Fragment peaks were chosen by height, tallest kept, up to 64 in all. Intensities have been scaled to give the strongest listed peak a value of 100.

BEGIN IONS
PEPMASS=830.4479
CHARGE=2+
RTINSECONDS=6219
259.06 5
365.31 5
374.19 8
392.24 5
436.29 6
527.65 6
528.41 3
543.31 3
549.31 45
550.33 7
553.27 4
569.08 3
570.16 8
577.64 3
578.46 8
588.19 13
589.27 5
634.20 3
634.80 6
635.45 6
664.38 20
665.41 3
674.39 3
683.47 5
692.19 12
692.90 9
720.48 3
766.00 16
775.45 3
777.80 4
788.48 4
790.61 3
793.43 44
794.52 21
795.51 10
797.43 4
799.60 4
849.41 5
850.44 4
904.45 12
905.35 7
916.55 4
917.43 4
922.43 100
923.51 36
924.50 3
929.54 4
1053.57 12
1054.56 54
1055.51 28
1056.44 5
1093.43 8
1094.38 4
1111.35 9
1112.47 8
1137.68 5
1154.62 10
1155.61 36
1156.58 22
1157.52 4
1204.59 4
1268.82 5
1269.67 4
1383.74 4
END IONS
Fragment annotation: b2-H2O (259.06), y3 (365.31), b3-H2O (374.19), b3 (392.24), y4 (436.29), y5 (549.31), y5 isotope (550.33), y10++ (578.46), b5-H2O (588.19), b5-H2O isotope (589.27), y11++ (634.80), y6 (664.38), y6 isotope (665.41), y12++ (692.19), b6-H2O (720.48), y13++ (766.00), y7-H2O (775.45), y7 (793.43), y7 isotope (794.52), b7-H2O (849.41), y8-H2O (904.45), y8 (922.43), y8 isotope (923.51), y9 (1054.56), y9 isotope (1055.51), b9-H2O (1093.43), b9 (1111.35), b9 isotope (1112.47), y10-H2O (1137.68), y10 (1155.61), y10 isotope (1156.58), y11 (1268.82), y11 isotope (1269.67), y12 (1383.74)
Best hit: EFDLTK(+4.03)EEDLAALR(+6.02)
Estimated confidence: 99%
PTMs: a SILAC label on K6 and a heavy SILAC label on R14
Monoisotopic mass: 1658.8761 Da
Explained intensity: 79%
Backbone bonds with an ion: 11 of 13
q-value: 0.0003
Taxon: Homo sapiens
Observed mass: 1658.881 Da
Stretches of unproven order: A12-R14

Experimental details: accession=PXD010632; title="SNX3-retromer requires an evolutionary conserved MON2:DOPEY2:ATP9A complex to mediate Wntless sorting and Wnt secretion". The sample material stems from Homo sapiens. The study identifies interaction partners of the retromer-associated sorting nexin SNX3 in human cells to understand how SNX3-retromer sorts the Wnt chaperone Wntless. GFP, GFP-SNX3 and GFP-SNX12 expressing RPE-1 cells were SILAC-labelled, immunoisolated with GFP traps, pooled and analysed together in one multiplexed LC-MS/MS dataset. Sample conditions: strain: RPE-1; material: cell lysate; extract: GFP nanotrap immunoprecipitation; silac channels: GFP (light), GFP-SNX3 (medium), GFP-SNX12 (heavy). The digesting enzyme was trypsin. Setup: LTQ Orbitrap Velos, CID. Fragment tolerance: 0.5 m/z.